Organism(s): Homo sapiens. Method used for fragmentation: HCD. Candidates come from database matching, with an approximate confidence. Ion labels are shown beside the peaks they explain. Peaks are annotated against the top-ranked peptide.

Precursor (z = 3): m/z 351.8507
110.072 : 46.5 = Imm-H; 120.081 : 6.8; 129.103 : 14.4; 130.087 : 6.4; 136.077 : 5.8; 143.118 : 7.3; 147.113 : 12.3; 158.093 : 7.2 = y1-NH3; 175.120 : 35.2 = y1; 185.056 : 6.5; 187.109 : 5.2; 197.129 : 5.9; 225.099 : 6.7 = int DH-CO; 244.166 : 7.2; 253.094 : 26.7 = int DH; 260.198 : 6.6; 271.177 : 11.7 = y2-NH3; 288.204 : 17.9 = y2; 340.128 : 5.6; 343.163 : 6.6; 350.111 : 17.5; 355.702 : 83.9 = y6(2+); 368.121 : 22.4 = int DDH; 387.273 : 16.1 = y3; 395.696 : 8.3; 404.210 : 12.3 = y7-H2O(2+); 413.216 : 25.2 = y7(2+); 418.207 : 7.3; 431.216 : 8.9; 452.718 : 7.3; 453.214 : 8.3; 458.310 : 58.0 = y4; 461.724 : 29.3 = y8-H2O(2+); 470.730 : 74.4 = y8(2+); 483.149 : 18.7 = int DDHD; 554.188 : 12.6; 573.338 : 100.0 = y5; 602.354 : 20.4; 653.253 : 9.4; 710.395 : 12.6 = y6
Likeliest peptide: IDDHDAVLR
Confidence in the match: 99%
Modified residues: none
Calculated mass: 1052.5251 Da
Explained intensity: 75%
Bond coverage: 8 of 8
Order taken from the database: none